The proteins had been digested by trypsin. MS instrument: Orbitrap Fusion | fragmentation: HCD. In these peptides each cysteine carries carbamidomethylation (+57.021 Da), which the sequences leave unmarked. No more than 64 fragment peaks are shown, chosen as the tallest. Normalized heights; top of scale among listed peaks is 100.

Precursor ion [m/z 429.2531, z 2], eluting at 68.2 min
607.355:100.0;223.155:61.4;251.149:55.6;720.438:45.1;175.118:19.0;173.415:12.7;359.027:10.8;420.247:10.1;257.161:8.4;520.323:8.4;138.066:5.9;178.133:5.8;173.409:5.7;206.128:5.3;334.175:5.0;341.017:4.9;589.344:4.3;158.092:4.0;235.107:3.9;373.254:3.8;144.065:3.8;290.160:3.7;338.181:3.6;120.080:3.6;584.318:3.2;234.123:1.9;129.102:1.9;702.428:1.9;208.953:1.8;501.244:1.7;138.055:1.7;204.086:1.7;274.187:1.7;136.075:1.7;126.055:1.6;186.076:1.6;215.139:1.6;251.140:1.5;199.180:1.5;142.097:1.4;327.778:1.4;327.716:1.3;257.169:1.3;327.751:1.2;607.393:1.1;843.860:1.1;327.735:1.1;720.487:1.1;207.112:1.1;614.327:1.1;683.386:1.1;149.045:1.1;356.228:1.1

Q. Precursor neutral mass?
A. Result 856.492 Da; calc: (m/z − 1.00728) × 2.

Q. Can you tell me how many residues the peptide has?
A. Number of residues: 7.

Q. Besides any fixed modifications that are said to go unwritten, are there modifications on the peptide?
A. Modifications to report: none.

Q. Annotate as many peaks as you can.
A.
120.080 → Imm-F
158.092 → y1-NH3
175.118 → y1
207.112 → SF-CO internal
223.155 → a2
234.123 → b4-H2O(2+)
235.107 → SF internal
251.149 → b2
257.161 → y2-NH3
274.187 → y2
334.175 → SFV internal
338.181 → b3
356.228 → y3-NH3
373.254 → y3
420.247 → prec-H2O(2+)
520.323 → y4
584.318 → b5
589.344 → y5-H2O
607.355 → y5
683.386 → b6
702.428 → y6-H2O
720.438 → y6

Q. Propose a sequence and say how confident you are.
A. HLSFVVR [secure]

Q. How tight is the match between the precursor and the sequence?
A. Theoretical m/z = 429.2532, thus error = -0.3 ppm.

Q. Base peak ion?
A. Ion: y5. m/z: 607.355. Corresponds to the last 5 residues (SFVVR), charge 1+.

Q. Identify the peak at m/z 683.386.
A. m/z 683.386: b6, the first 6 residues (HLSFVV), charge 1+.

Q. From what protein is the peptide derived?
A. Ubiquitin carboxyl-terminal hydrolase 9X (USP9X, Q93008), residues 885 to 891.